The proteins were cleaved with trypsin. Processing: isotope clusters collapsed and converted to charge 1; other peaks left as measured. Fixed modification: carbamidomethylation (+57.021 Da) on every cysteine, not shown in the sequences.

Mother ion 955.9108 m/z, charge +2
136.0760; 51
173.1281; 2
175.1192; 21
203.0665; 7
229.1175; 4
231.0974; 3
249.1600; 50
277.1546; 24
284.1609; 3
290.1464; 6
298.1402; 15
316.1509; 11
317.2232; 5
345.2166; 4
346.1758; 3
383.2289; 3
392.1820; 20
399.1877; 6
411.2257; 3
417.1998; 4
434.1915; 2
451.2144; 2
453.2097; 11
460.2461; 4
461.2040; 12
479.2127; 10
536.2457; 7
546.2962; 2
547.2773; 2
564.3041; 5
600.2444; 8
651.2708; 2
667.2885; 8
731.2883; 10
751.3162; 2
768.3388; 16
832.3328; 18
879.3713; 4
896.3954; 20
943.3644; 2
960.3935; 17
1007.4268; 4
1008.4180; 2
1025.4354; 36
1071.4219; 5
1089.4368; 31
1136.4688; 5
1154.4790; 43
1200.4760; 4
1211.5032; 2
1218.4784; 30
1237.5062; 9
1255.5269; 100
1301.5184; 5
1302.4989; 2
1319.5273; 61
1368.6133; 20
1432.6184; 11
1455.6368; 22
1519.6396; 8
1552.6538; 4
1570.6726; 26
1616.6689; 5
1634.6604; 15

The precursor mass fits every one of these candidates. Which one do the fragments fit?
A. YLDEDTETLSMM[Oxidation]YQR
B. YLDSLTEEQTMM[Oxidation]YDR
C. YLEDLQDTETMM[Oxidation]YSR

B: YLDSLTEEQTMM[Oxidation]YDR. For the b and y ions, the match counts are 5 for A, 16 for B and 3 for C.

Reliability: fairly high
Interpreted peaks: 175.1192 (y1); 290.1464 (y2); 453.2097 (y3); 600.2444 (y4); 731.2883 (y5); 832.3328 (y6); 960.3935 (y7); 1089.4368 (y8); 1218.4784 (y9); 1319.5273 (y10); 1432.6184 (y11); 1519.6396 (y12); 1634.6604 (y13); 277.1546 (b2); 392.1820 (b3); 479.2127 (b4); 536.2457 (y4-CH4SO); 667.2885 (y5-CH4SO); 768.3388 (y6-CH4SO); 896.3954 (y7-CH4SO); 943.3644 (y7-NH3); 1025.4354 (y8-CH4SO); 1071.4219 (y8-H2O); 1154.4790 (y9-CH4SO); 1200.4760 (y9-H2O); 1255.5269 (y10-CH4SO); 1301.5184 (y10-H2O); 1302.4989 (y10-NH3); 1368.6133 (y11-CH4SO); 1455.6368 (y12-CH4SO); 751.3162 (y12-H2O^2); 1570.6726 (y13-CH4SO); 1616.6689 (y13-H2O); 461.2040 (b4-H2O); 249.1600 (a2); 203.0665 (internal DS); 229.1175 (internal LD); 231.0974 (internal TE); 298.1402 (internal LDS-H2O); 316.1509 (internal LDS); 417.1998 (internal DSLT); 136.0760 (imm Y)